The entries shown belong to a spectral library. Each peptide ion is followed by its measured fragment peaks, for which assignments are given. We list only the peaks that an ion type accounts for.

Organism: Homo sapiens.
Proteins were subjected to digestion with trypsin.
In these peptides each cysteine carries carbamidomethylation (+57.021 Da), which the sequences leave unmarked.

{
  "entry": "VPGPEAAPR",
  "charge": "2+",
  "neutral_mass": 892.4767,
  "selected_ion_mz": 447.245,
  "ms2": [[158.091, 88, "y1-NH3"], [169.133, 115, "a2"], [175.120, 422, "y1"], [197.129, 149, "b2"], [272.172, 124, "y2"], [320.673, 325, "y6++"], [333.193, 115, "b4-H2O"], [414.242, 136, "y4"], [543.292, 167, "y5"], [640.342, 221, "y6"], [697.366, 870, "y7"], [794.414, 999, "y8"]]
}
Assignment confidence: confident, 99%

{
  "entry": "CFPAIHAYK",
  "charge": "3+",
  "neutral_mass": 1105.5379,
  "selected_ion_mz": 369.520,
  "ms2": [[120.081, 622, "F immonium"], [129.103, 333, "y1-H2O"], [130.086, 246, "y1-NH3"], [133.043, 326, "a1"], [136.076, 184, "Y immonium"], [147.113, 295, "y1"], [259.640, 95, "y4++"], [280.111, 999, "a2"], [310.178, 80, "y2"], [322.187, 197, "AIH internal"], [381.214, 211, "y3"], [393.224, 123, "AIHA internal"], [419.243, 679, "PAIH internal"], [490.277, 141, "PAIHA internal"], [518.272, 224, "y4"], [631.358, 334, "y5"], [702.394, 365, "y6"], [799.448, 646, "y7"]]
}
Assignment confidence: confident, 99%

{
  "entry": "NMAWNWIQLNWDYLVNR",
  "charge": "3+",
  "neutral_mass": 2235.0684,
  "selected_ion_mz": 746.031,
  "ms2": [[136.076, 363, "Y immonium"], [159.092, 691, "W immonium"], [246.091, 453, "b2"], [317.128, 428, "b3"], [664.375, 634, "y5"], [779.404, 999, "y6"], [803.334, 422, "b6"], [965.474, 280, "y7"], [1079.525, 563, "y8"], [1192.617, 290, "y9"], [1320.666, 275, "y10"]]
}
Assignment confidence: confident, 99%

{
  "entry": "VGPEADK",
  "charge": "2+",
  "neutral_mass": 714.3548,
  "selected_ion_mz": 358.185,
  "ms2": [[127.087, 90, "GP-CO internal"], [129.102, 465, "a2"], [130.086, 94, "y1-NH3"], [147.113, 170, "y1"], [155.082, 134, "GP internal"], [157.097, 186, "b2"], [173.092, 212, "EA-CO internal"], [199.109, 57, "PE-CO internal"], [201.087, 111, "EA internal"], [227.102, 95, "PE internal"], [244.129, 51, "y2-H2O"], [254.151, 80, "b3"], [262.139, 101, "y2"], [284.125, 49, "GPE internal"], [298.140, 43, "PEA internal"], [333.177, 182, "y3"], [355.160, 42, "GPEA internal"], [413.168, 75, "PEAD internal"], [444.208, 88, "y4-H2O"], [462.217, 162, "y4"], [559.273, 929, "y5"], [598.276, 36, "y6-H2O"], [616.294, 999, "y6"]]
}
Assignment confidence: confident, 99%